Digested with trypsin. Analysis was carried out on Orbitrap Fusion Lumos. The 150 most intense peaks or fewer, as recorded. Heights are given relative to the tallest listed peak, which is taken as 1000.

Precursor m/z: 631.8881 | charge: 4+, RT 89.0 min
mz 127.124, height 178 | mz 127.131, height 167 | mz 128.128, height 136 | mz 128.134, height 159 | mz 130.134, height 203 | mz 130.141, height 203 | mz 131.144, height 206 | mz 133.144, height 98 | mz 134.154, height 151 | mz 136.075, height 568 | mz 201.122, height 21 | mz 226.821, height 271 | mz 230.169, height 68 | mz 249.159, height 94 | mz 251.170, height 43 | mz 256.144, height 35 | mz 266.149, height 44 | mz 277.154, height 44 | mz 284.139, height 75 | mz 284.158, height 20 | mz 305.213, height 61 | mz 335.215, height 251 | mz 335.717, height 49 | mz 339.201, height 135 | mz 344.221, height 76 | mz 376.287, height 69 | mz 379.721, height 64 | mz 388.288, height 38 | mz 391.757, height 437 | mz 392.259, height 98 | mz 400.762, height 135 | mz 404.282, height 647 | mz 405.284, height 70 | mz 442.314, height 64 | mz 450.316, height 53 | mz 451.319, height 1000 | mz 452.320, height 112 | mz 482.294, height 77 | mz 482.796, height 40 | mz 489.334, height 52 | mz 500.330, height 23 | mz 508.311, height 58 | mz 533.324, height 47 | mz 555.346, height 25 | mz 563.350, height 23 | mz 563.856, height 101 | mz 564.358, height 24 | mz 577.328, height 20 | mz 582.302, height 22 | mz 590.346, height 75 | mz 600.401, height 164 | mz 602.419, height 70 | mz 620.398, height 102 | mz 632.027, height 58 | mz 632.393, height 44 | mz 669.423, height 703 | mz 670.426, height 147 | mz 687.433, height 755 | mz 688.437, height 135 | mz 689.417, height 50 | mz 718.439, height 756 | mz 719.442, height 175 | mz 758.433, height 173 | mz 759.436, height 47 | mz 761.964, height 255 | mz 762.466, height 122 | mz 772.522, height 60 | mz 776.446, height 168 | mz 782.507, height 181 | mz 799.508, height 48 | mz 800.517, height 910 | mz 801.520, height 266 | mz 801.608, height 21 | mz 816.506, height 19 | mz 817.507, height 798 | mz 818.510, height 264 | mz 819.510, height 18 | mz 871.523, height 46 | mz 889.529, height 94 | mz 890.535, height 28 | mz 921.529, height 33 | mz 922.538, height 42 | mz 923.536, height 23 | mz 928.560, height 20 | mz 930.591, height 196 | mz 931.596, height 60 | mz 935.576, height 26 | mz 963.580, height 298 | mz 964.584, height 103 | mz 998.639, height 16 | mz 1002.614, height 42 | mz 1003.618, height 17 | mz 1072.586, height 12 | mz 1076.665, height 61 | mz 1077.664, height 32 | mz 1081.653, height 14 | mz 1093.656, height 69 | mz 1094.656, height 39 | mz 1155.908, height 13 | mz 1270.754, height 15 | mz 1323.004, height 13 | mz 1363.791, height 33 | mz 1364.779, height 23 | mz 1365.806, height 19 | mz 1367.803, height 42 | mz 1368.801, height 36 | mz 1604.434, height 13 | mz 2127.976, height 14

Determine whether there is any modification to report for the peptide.
Yes, this peptide has a TMTpro tag on the N-terminus, a TMTpro tag on K13 and a TMTpro tag on K14.

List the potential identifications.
{"(+304.21)-LDGVSLLPWLQDK(+304.21)K(+304.21)": "confident, 99%"}

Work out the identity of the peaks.
127.12 is tag reporter | 127.13 is tag reporter | 128.13 is tag reporter | 128.13 is tag reporter | 130.13 is tag reporter | 130.14 is tag reporter | 131.14 is tag reporter | 133.14 is tag reporter | 134.15 is tag reporter | 305.21 is tag ion | 442.31 is y2++ | 451.32 is y1 | 452.32 is y1 isotope | 508.31 is y7+++ | 533.32 is b2 | 555.35 is y4-NH3++ | 563.86 is y4++ | 564.36 is y4++ isotope | 590.35 is b3 | 620.40 is y5++ | 689.42 is b4 | 758.43 is b5-H2O | 759.44 is b5-H2O isotope | 761.96 is y7++ | 762.47 is y7++ isotope | 776.45 is b5 | 871.52 is b6-H2O | 889.53 is b6 | 890.54 is b6 isotope | 998.64 is y3 | 1002.61 is b7 | 1003.62 is b7 isotope | 1081.65 is b8-H2O

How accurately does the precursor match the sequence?
Error in ppm: -0.5 (calculated m/z 631.8884).

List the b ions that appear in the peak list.
b2, b3, b4, b5, b6 and b7.

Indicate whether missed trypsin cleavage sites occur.
The missed-cleavage count is 1, with no cut after K13.